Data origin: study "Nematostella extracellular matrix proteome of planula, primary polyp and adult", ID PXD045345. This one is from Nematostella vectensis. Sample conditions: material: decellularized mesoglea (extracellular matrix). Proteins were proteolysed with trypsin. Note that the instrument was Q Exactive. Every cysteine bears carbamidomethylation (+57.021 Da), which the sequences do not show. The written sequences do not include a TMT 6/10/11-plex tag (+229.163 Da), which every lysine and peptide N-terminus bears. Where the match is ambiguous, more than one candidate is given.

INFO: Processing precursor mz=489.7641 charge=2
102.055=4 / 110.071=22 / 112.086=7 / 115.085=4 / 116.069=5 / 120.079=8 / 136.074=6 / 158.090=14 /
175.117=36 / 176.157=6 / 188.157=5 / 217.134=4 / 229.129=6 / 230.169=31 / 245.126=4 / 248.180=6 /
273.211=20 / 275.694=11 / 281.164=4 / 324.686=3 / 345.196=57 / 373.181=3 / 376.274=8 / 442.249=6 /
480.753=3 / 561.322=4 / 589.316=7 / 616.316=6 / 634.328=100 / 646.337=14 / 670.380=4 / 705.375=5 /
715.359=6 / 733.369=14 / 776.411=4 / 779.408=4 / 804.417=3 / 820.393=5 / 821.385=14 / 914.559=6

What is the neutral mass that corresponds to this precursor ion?
977.514 Da, found by subtracting 1.00728 from the m/z and multiplying the difference by 2.

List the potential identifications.
- DPFGSAR (99%)

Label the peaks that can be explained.
175.12: y_1, 634.33: y_6, 345.20: b_1, 442.25: b_2, 589.32: b_3, 646.34: b_4, 733.37: b_5, 158.09: y_1-NH3, 229.13: y_2-NH3, 373.18: y_4-NH3, 616.32: y_6-H2O, 715.36: b_5-H2O, 561.32: a_3, 705.38: a_5, 480.75: parent-H2O 2+, 217.13: int(PF-CO), 245.13: int(PF), 112.09: imm(R-NH3), 120.08: imm(F), 230.17: tag ion

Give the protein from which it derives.
EF-hand domain-containing protein (NEMVEDRAFT_v1g235854, A7SRJ2), residues 446 to 452.

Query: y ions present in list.
y1 and y6.

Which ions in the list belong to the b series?
b1, b2, b3, b4 and b5.

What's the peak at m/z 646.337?
That peak, m/z 646.337, is b_4: the first 4 residues (DPFG), charge 1+.